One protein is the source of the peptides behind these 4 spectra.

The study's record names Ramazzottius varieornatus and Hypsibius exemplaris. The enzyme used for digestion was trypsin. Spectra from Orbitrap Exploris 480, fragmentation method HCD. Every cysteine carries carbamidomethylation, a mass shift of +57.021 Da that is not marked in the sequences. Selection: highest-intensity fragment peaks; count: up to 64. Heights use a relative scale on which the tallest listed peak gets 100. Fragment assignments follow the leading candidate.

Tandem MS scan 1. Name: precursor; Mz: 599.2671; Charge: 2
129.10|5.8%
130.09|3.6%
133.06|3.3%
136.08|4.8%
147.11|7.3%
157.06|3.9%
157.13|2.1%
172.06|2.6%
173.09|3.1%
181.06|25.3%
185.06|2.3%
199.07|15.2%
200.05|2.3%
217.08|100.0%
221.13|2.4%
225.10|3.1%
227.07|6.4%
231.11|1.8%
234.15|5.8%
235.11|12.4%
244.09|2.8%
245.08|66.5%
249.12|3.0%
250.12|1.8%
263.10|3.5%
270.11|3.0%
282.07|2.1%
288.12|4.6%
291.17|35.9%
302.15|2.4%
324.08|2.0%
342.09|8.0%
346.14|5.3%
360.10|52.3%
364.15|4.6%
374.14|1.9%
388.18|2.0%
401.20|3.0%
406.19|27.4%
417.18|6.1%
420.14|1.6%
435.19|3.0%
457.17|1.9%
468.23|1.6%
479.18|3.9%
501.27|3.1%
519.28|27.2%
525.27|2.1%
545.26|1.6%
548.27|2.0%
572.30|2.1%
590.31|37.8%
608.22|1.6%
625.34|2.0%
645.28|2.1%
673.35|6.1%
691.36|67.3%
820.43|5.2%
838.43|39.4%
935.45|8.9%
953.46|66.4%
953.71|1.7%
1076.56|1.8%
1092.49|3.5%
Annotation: 129.10 is y(1)-H2O; 130.09 is y(1)-NH3; 147.11 is y(1); 173.09 is internal-TA; 217.08 is a(2); 221.13 is internal-FT-CO; 227.07 is b(2)-H2O; 231.11 is internal-FT-H2O; 234.15 is y(2); 235.11 is internal-DF-CO; 245.08 is b(2); 249.12 is internal-FT; 263.10 is internal-DF; 291.17 is y(3); 342.09 is b(3)-H2O; 346.14 is internal-DFT-H2O; 360.10 is b(3); 364.15 is internal-DFT; 388.18 is y(4)-H2O; 401.20 is internal-TALD; 406.19 is y(4); 435.19 is internal-DFTA; 468.23 is y(9)-H2O^2+; 501.27 is y(5)-H2O; 519.28 is y(5); 572.30 is y(6)-H2O; 590.31 is y(6); 608.22 is b(5); 673.35 is y(7)-H2O; 691.36 is y(7); 838.43 is y(8); 935.45 is y(9)-H2O; 953.46 is y(9)
Best candidate: DEDFTALDGSK, confident, 99%

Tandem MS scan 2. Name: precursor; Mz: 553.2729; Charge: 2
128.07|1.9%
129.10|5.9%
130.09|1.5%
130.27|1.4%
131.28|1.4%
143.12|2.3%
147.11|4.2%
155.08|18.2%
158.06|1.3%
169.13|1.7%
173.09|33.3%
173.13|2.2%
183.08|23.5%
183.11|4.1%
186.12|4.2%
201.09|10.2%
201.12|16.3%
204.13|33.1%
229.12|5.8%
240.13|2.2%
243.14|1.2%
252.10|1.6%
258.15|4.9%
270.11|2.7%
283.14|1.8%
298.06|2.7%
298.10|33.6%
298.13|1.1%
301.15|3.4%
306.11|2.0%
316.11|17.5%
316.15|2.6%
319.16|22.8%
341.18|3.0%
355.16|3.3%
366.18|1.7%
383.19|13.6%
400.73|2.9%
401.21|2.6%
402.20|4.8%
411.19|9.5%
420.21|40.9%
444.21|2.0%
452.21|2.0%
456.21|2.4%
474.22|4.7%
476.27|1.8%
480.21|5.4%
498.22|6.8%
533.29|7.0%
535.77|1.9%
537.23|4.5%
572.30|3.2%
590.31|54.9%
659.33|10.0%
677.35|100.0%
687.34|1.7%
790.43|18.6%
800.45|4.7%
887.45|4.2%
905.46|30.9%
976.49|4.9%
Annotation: 129.10 is y(1)-H2O; 130.09 is y(1)-NH3; 147.11 is y(1); 173.09 is a(2); 173.13 is internal-LS-CO; 183.08 is b(2)-H2O; 183.11 is internal-LS-H2O; 186.12 is y(2)-H2O; 201.09 is b(2); 201.12 is internal-LS; 204.13 is y(2); 229.12 is internal-DL; 258.15 is y(5)-H2O^2+; 298.10 is b(3)-H2O; 301.15 is y(3)-H2O; 316.11 is b(3); 316.15 is internal-DLS; 319.16 is y(3); 402.20 is y(4)-H2O; 411.19 is b(4)-H2O; 420.21 is y(4); 498.22 is b(5)-H2O; 533.29 is y(5); 572.30 is y(6)-H2O; 590.31 is y(6); 659.33 is y(7)-H2O; 677.35 is y(7); 790.43 is y(8); 887.45 is y(9)-H2O; 905.46 is y(9); 976.49 is y(10)
Best candidate: EADLSGITDGK, confident, 99%

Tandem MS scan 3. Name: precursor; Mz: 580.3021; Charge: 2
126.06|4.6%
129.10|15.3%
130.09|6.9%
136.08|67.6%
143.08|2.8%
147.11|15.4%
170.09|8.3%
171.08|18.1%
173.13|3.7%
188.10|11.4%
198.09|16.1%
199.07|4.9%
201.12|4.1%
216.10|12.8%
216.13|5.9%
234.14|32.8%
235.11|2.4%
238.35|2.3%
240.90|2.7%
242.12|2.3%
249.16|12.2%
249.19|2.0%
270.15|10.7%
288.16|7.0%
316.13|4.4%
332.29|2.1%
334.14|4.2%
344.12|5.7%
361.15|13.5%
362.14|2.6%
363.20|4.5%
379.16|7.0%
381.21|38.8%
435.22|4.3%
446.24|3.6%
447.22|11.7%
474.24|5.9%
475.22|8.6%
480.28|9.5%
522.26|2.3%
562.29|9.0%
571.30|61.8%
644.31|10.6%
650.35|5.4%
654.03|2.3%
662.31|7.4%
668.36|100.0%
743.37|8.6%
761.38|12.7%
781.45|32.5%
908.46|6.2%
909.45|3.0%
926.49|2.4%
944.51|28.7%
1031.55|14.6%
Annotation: 129.10 is y(1)-H2O; 130.09 is y(1)-NH3; 136.08 is Y immonium; 147.11 is y(1); 173.13 is internal-IS-CO; 188.10 is a(2); 198.09 is b(2)-H2O; 199.07 is b(2)-NH3; 201.12 is internal-IS; 216.10 is b(2); 216.13 is y(2)-H2O; 234.14 is y(2); 235.11 is internal-FS; 270.15 is internal-STV-H2O; 288.16 is internal-STV; 361.15 is b(3)-H2O; 362.14 is b(3)-NH3; 363.20 is y(3)-H2O; 379.16 is b(3); 381.21 is y(3); 435.22 is internal-STVF; 474.24 is b(4)-H2O; 475.22 is b(4)-NH3; 480.28 is y(4); 571.30 is p-H2O^2+; 650.35 is y(6)-H2O; 662.31 is b(6)-H2O; 668.36 is y(6); 761.38 is b(7)-H2O; 781.45 is y(7); 908.46 is b(8)-H2O; 926.49 is y(8)-H2O; 944.51 is y(8); 1031.55 is y(9)
Best candidate: QSYISTVFSK, confident, 99%

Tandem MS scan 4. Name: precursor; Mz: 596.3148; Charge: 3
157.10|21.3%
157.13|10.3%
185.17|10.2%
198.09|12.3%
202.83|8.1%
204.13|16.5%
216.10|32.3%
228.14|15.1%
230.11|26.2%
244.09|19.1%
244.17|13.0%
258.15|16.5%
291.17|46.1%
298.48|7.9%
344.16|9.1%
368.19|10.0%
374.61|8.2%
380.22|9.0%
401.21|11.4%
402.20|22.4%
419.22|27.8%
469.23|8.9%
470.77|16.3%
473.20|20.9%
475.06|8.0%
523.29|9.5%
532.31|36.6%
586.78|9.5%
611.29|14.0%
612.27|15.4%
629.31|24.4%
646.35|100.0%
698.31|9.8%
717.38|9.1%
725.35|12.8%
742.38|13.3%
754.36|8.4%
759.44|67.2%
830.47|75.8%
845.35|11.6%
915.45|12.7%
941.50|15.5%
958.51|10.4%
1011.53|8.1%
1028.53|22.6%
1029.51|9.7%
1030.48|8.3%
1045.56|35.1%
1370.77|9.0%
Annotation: 157.10 is b(2); 198.09 is internal-SQ-H2O; 204.13 is y(2); 216.10 is internal-SQ; 228.14 is internal-LN; 230.11 is internal-TQ; 244.09 is internal-NE; 258.15 is b(3); 291.17 is y(3); 368.19 is b(4)-H2O; 380.22 is y(7)^2+; 401.21 is y(4)-H2O; 402.20 is y(4)-NH3; 419.22 is y(4); 470.77 is y(9)-H2O^2+; 473.20 is internal-TQNE; 523.29 is y(10)^2+; 532.31 is y(5); 612.27 is b(6)-NH3; 646.35 is y(6); 725.35 is b(7)-NH3; 742.38 is b(7); 759.44 is y(7); 830.47 is y(8); 941.50 is y(9)-NH3; 1028.53 is y(10)-NH3; 1045.56 is y(10)
Best candidate: GVTQNEISQALNLQSGK, confident, 99%

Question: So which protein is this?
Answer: Serpin domain-containing protein (RvY_04665-1, A0A1D1V2B4, Ramazzottius varieornatus).

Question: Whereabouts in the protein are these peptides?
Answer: GVTQNEISQALNLQSGK (56-72), QSYISTVFSK (113-122), DEDFTALDGSK (193-203), EADLSGITDGK (313-323).

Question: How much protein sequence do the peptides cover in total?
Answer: 49 of the 396 residues, or 12%.